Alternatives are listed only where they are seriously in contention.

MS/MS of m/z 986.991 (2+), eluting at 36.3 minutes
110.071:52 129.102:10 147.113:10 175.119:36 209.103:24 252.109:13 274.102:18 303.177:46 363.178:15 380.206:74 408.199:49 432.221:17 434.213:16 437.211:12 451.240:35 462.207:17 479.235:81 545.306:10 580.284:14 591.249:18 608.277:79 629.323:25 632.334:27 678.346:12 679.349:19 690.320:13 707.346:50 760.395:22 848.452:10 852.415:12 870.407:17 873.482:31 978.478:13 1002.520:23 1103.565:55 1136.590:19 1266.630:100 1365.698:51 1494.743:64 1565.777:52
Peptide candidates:
1. VGNHAEVYTELQSLEQR, firm, 99%
Modified residues: none | Calculated monoisotopic mass: 1971.9650 Da | Matched intensity: 89% | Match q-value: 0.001 | From protein: 2'-phosphotransferase (PCOR1329_LOCUS79783, A0ABN9XTX1) | Neutral mass: 1971.967 Da
Annotation:
- 110.071: Imm-H
- 129.102: a2
- 175.119: y1
- 209.103: int. HA
- 252.109: int. NH
- 303.177: y2
- 380.206: a4
- 408.199: b4
- 432.221: y3
- 437.211: int. HAEV
- 451.240: a5
- 462.207: b5-NH3
- 479.235: b5
- 545.306: y4
- 580.284: a6
- 591.249: b6-NH3
- 608.277: b6
- 632.334: y5
- 679.349: a7
- 690.320: b7-NH3
- 707.346: b7
- 760.395: y6
- 870.407: b8
- 873.482: y7
- 978.478: precursor-NH3²⁺
- 1002.520: y8
- 1103.565: y9
- 1266.630: y10
- 1365.698: y11
- 1494.743: y12
- 1565.777: y13

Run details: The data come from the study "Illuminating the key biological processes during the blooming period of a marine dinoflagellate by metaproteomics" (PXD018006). The sample is from Prorocentrum donghaiense. Recorded for this sample: material: cells (field phytoplankton); setting: coastal sea, dinoflagellate bloom area; extract: tryptic peptides, high-pH reversed-phase fraction. Enzyme used for proteolysis: trypsin. Precursors were fragmented using HCD; instrument: Q Exactive HF.